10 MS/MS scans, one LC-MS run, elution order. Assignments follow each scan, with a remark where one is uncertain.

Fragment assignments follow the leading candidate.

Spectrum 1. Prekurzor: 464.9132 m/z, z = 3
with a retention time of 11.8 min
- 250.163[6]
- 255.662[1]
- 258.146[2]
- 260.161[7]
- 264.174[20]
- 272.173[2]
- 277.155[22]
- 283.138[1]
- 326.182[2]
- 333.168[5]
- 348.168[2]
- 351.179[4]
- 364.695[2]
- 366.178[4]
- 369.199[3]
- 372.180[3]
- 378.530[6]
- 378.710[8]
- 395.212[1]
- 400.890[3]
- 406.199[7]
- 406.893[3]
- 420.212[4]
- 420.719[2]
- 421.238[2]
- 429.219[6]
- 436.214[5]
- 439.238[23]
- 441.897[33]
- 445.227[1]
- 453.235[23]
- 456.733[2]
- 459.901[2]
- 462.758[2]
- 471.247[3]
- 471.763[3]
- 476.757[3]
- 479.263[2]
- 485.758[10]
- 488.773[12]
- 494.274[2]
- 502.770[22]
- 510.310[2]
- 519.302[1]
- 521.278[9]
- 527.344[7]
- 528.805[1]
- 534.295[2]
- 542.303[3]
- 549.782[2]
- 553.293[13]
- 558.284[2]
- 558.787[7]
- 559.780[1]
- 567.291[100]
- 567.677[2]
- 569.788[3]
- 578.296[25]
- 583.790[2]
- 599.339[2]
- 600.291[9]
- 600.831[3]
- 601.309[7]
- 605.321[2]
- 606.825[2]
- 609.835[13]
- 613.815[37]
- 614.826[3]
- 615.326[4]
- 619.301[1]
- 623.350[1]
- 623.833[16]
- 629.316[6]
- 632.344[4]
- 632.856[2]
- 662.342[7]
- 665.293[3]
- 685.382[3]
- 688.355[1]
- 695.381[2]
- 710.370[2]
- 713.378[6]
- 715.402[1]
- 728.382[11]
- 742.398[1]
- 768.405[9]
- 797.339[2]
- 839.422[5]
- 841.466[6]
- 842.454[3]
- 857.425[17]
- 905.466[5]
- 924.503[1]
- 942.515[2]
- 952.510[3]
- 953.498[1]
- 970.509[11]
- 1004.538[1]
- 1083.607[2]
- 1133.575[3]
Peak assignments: y2 (260.16), y8++ (494.27), y9++ (558.79), b2 (277.16), b3 (406.20), b4 (534.30), b6 (768.41), b7 (905.47), b7++ (453.24), b8 (1004.54), b8++ (502.77), b9 (1133.58), b9++ (567.29), b10++ (623.83), y3-NH3 (372.18), y4-NH3 (471.25), y8-NH3 (970.51), y8-NH3++ (485.76), y9-H2O++ (549.78), y10-NH3++ (606.83), b9-H2O++ (558.28), b10-H2O++ (614.83), int HVE-H2O (348.17), int HVE (366.18), int HVEI (479.26), int PHHVE (600.29), int PHHVEI (713.38), b10-H2O++ isotope (615.33)
Peptide: YLEKPHHVEIQ 0.99
Modified residues: none
Backbone bonds with an ion: 8 of 10
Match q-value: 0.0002
Specificity: one end was not made by the enzyme

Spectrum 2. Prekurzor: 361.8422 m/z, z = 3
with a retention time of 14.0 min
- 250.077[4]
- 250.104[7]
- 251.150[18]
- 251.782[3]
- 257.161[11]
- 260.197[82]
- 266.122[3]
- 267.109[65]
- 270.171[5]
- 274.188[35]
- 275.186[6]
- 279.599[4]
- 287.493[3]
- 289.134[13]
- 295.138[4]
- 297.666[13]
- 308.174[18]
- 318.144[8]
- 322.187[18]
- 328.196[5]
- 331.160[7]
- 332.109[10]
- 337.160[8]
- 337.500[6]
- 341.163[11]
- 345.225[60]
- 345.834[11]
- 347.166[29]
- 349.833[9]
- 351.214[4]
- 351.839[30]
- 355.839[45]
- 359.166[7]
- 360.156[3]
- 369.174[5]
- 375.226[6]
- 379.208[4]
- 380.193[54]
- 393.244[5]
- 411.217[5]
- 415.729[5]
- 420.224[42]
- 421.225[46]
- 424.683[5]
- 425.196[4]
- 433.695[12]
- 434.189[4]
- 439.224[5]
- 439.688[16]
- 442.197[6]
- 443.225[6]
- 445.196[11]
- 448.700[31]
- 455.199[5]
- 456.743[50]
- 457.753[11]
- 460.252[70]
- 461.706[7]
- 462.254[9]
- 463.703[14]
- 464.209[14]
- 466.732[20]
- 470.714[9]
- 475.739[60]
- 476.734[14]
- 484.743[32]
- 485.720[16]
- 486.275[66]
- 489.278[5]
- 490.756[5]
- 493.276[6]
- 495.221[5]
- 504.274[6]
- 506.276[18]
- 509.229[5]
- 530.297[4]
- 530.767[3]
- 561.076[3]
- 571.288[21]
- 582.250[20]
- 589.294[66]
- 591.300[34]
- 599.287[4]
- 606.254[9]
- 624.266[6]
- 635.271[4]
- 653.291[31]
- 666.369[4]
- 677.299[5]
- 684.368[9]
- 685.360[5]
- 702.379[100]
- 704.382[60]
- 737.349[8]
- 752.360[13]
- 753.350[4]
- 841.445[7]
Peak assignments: -
Peptide: unknown

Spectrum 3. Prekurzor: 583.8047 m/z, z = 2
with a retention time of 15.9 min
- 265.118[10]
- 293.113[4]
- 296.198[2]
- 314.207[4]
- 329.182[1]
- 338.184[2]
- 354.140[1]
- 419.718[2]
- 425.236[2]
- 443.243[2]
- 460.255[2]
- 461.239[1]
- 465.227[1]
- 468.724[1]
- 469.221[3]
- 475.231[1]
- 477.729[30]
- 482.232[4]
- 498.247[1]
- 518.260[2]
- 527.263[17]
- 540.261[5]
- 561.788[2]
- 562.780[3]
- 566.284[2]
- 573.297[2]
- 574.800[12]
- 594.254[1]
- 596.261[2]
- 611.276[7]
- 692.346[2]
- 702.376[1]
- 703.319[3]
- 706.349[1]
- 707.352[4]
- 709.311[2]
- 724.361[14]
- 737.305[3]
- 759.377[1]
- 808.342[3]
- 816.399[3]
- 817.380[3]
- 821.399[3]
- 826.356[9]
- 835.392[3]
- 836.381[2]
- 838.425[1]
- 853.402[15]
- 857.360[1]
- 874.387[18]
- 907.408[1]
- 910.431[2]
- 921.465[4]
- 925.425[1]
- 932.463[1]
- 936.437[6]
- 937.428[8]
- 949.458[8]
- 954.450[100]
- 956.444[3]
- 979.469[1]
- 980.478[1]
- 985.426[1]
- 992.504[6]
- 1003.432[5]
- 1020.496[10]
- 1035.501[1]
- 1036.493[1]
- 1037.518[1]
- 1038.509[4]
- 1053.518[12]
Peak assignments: y4 (460.26), y5 (611.28), y6 (724.36), y7 (853.40), y8 (954.45), y8++ (477.73), y9 (1053.52), y9++ (527.26), b3 (314.21), b6 (707.35), b7 (821.40), b8 (949.46), b9 (1020.50), y3-NH3 (329.18), y5-NH3 (594.25), y6-H2O (706.35), y7-H2O (835.39), y7-NH3 (836.38), y8-H2O (936.44), y8-NH3 (937.43), y8-H2O++ (468.72), y9-H2O (1035.50), y9-NH3 (1036.49), y9-H2O++ (518.26), b3-H2O (296.20), b4-H2O (425.24), a8 (921.47), a9 (992.50), parent-H2O++ (574.80), int LE(+21.98) (265.12)
Peptide: LVTELENQAK and a sodium ion in place of a proton (+21.982 Da), position not fixed by the fragments 0.90

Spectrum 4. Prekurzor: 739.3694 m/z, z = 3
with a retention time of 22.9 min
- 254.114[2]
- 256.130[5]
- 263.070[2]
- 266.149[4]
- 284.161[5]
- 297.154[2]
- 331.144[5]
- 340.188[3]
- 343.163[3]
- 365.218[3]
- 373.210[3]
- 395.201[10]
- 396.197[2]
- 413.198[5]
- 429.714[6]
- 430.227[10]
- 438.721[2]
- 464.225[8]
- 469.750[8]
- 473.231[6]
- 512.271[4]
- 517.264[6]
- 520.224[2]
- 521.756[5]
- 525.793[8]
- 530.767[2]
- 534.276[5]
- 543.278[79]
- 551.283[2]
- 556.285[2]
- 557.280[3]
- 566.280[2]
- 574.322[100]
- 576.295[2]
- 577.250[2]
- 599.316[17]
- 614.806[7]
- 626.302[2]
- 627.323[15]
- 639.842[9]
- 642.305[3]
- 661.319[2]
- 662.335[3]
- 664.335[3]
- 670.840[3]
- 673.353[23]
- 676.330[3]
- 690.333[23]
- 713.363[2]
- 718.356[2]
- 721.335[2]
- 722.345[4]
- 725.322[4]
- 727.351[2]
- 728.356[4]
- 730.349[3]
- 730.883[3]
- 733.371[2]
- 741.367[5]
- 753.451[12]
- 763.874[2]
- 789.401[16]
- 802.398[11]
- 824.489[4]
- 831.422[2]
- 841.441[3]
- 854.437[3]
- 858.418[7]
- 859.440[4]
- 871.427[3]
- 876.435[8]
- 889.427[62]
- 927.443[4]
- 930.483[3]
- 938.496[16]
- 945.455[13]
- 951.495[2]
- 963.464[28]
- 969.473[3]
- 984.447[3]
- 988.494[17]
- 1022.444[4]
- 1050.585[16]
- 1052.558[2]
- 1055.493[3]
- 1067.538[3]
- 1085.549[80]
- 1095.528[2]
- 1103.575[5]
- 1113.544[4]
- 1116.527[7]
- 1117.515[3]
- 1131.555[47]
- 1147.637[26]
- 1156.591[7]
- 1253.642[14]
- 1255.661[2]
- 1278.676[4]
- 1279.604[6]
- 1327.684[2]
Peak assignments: y3 (373.21), y4 (430.23), y5 (517.26), y7 (673.35), y8 (802.40), y9 (889.43), y10 (988.49), y11 (1085.55), y11++ (543.28), y12 (1156.59), y13 (1253.64), y13++ (627.32), y14++ (670.84), b4 (520.22), b5 (577.25), b6 (690.33), b7 (789.40), b7++ (395.20), b8 (876.44), b8++ (438.72), b9 (963.46), b10++ (530.77), b11 (1131.56), b11++ (566.28), b12++ (614.81), b13 (1327.68), b13++ (664.34), y4-NH3 (413.20), y9-H2O (871.43), y11-H2O (1067.54), y11-H2O++ (534.28), y14-NH3++ (662.34), b8-H2O (858.42), b8-H2O++ (429.71), b9-H2O (945.46), b9-H2O++ (473.23), b10-H2O++ (521.76), b11-H2O (1113.54), b11-H2O++ (557.28), parent-H2O+++ (733.37), int SPA (256.13), int PAP (266.15), int PVS (284.16), int SSPA (343.16), int PAPV (365.22), int PVSEV (512.27)
Peptide: KMEMGLVSSPAPVSEVGSGPEK 0.99
Modified residues: none
Backbone bonds with an ion: 15 of 21
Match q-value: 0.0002
Specificity: one end was not made by the enzyme

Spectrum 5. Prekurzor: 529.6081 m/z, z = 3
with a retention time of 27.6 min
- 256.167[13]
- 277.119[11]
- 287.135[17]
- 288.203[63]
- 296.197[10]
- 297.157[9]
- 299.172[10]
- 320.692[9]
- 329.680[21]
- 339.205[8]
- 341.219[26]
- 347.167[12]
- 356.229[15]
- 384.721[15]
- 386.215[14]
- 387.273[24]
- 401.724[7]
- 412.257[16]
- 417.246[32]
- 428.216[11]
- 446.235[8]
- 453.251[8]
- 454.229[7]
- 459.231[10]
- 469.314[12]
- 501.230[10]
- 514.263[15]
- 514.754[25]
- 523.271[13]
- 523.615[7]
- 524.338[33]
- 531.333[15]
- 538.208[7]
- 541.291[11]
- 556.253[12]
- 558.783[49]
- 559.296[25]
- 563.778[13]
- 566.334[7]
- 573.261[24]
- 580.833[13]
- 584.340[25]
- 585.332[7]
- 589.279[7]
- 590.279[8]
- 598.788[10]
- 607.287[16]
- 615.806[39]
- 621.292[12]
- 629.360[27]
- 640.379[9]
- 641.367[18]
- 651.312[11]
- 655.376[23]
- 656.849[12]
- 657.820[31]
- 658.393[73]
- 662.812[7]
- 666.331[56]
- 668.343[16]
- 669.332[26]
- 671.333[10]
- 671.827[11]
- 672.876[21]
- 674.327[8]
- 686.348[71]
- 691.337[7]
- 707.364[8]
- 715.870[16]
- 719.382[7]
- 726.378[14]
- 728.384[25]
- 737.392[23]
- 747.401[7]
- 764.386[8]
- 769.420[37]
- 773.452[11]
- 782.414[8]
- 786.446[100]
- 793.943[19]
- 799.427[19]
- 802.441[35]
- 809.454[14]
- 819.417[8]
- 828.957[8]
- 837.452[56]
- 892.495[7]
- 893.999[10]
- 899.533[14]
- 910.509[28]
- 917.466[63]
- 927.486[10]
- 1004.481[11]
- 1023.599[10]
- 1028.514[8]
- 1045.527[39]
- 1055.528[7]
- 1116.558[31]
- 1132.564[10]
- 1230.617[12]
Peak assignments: y2 (288.20), y3 (387.27), y4 (524.34), y5 (655.38), y6 (802.44), y6++ (401.72), y7 (917.47), y7++ (459.23), y8 (1045.53), y8++ (523.27), y9 (1116.56), y9++ (558.78), y10 (1230.62), y10++ (615.81), y11++ (666.33), y12++ (715.87), b3 (256.17), y8-NH3 (1028.51), y8-H2O++ (514.26), y8-NH3++ (514.75), y10-NH3++ (607.29), y11-NH3++ (657.82), y12-NH3++ (707.36), b4-H2O (339.21), b5-H2O (453.25), b5-NH3 (454.23), parent-H2O+++ (523.62), int TNA (287.14)
Peptide: GVVTNAQDFMHVLR 0.99
Modified residues: none
Backbone bonds with an ion: 11 of 13
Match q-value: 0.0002
Specificity: one end was not made by the enzyme

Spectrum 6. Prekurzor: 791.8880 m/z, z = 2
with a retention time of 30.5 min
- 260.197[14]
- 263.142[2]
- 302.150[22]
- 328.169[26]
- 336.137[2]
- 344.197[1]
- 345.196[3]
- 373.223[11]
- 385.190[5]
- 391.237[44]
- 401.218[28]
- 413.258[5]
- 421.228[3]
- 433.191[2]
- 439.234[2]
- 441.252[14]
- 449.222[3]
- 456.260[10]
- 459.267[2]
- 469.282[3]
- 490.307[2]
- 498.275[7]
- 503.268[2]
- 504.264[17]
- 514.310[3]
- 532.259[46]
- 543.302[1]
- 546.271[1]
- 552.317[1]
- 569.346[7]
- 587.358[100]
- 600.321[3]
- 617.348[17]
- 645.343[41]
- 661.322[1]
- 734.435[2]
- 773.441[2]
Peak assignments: y2 (263.14)
Peptide: LAGGFQQYAQGQAML 0.55

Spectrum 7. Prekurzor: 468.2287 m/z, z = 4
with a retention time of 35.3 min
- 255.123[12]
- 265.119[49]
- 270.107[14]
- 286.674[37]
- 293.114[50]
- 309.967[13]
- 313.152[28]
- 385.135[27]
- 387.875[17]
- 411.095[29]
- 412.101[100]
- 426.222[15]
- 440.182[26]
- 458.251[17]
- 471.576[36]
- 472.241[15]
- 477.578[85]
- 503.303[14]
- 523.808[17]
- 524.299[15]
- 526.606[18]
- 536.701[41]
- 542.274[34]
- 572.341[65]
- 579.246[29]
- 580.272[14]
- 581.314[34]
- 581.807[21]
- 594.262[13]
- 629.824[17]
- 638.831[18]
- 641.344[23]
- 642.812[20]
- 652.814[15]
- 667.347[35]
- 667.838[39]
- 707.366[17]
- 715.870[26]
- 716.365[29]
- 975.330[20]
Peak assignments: y6 (572.34), y6++ (286.67), y11++ (581.31), y12++ (638.83), y13++ (667.35), y14++ (715.87), b2 (293.11), b3 (440.18), b5 (594.26), b8 (975.33), y12-H2O++ (629.82), a2 (265.12), int PGD (270.11), int PGSA (313.15), y14++ isotope (716.37)
Peptide: YEFPGDDIPIIPGSALK and a calcium ion in place of two protons (+37.947 Da), position not fixed by the fragments 0.40

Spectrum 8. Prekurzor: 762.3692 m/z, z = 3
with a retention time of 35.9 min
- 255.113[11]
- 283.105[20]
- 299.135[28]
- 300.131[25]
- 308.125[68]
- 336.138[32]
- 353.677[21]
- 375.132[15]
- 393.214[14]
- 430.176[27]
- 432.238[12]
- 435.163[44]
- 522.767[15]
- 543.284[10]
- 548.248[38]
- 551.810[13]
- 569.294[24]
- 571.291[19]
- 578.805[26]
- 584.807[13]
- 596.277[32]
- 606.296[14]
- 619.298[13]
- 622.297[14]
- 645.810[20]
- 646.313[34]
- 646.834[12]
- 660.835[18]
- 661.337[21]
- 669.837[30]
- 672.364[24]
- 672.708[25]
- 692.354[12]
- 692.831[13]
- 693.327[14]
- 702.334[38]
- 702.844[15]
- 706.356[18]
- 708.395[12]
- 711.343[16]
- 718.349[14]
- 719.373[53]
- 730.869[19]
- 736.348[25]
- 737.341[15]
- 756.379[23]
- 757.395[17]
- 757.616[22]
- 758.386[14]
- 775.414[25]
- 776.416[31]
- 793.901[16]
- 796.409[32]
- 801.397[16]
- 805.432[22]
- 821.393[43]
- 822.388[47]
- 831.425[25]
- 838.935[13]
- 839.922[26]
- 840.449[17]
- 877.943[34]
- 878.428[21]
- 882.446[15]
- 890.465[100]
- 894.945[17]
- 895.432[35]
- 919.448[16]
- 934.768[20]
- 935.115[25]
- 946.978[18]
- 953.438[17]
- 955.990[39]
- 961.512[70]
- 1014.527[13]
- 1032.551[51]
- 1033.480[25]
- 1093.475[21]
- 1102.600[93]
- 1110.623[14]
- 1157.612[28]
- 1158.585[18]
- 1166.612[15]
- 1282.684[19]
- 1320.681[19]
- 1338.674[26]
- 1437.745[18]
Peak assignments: y7 (796.41), y10 (1166.61), y12 (1338.67), y12++ (669.84), y13 (1437.75), y13++ (719.37), y16++ (890.47), y17++ (955.99), b4 (375.13), y12-H2O++ (660.84), y15-NH3++ (831.43), y17-H2O++ (946.98), b14-H2O++ (736.35), b17-H2O++ (878.43), parent-H2O+++ (756.38), y12-H2O++ isotope (661.34)
Peptide: AGDMMTQIVGDLEKGQVNLEH 0.75

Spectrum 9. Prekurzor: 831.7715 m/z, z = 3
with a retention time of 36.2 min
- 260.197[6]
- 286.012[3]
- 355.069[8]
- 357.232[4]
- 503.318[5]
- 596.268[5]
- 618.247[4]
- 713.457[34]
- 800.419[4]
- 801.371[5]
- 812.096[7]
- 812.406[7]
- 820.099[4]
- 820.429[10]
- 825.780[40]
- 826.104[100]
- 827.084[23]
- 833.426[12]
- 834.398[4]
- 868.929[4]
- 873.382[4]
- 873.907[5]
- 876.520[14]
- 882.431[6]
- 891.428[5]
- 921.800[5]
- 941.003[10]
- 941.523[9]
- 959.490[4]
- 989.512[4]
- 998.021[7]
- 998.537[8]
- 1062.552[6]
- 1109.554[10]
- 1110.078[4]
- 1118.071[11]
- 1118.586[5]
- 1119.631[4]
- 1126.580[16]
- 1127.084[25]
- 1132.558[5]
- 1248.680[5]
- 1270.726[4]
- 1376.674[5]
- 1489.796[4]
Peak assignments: -
Peptide: unknown

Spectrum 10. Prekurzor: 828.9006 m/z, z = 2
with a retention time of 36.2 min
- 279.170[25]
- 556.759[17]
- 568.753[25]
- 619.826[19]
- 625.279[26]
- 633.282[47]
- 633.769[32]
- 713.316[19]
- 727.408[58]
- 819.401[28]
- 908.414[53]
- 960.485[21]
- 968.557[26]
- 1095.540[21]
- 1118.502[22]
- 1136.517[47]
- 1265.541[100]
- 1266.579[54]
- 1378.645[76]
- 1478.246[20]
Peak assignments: y2 (279.17), b8 (908.41), b10 (1136.52), b10++ (568.75), b11 (1265.54), b11++ (633.28), b12 (1378.65), b6-NH3 (625.28), b10-H2O (1118.50)
Peptide: EIDGQVHEPMELLF 0.75

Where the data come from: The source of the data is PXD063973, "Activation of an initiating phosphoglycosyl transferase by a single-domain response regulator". Origin (species): Myxococcus xanthus DK 1622. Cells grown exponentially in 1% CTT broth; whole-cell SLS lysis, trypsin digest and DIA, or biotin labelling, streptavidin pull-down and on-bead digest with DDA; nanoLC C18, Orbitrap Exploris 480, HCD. Sample conditions: strain: DK1622 background; material: cells. Protein cleavage by trypsin. Measured on Orbitrap Exploris 480 (HCD).